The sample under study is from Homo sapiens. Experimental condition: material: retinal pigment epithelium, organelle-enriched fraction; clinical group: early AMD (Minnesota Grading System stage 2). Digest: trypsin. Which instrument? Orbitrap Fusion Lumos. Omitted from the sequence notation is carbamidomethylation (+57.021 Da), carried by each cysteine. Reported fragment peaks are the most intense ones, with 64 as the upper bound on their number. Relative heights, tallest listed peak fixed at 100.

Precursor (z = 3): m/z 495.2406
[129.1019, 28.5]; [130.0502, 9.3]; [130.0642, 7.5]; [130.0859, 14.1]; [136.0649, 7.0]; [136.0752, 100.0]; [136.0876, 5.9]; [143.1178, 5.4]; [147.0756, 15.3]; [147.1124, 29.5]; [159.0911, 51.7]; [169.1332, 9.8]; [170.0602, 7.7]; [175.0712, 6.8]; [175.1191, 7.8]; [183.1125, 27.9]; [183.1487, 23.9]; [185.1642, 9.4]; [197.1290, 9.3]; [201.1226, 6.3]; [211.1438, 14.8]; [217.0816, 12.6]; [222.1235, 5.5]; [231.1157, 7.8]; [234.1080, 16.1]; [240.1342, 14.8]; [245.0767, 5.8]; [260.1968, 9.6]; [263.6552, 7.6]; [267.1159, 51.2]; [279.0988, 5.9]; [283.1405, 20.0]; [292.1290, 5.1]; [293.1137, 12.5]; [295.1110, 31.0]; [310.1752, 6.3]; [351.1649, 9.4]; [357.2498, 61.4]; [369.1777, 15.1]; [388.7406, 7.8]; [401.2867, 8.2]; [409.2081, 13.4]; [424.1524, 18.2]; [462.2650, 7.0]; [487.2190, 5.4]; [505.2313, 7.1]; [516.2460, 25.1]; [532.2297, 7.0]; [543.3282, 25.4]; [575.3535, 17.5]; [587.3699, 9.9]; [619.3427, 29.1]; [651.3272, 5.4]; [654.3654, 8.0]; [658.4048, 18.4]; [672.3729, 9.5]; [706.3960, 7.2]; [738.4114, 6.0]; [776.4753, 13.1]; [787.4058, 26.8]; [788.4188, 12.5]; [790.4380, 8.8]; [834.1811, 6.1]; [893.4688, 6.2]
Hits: {"EKEFYDEWPIK": 0.99}
Formula: C71H98N14O21
Calculated mass: 1482.7031 Da
Precursor mass error: -2.1 ppm
Explained intensity: 42%
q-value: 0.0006
Species: Homo sapiens
Measured neutral mass: 1482.700 Da
Order not shown by the fragments: E1-Y5
Annotated peaks: 136.0752 [imm(Y)] | 357.2498 [y3] | 159.0911 [imm(W)] | 147.1124 [y1] | 129.1019 [y1-H2O] | 787.4058 [y6] | 543.3282 [y4] | 516.2460 [b4-H2O] | 369.1777 [b3-H2O] | 240.1342 [b2-H2O] | 130.0859 [y1-NH3] | 260.1968 [y2] | 672.3729 [y5] | 654.3654 [y5-H2O] | 263.6552 [y4-NH3^2]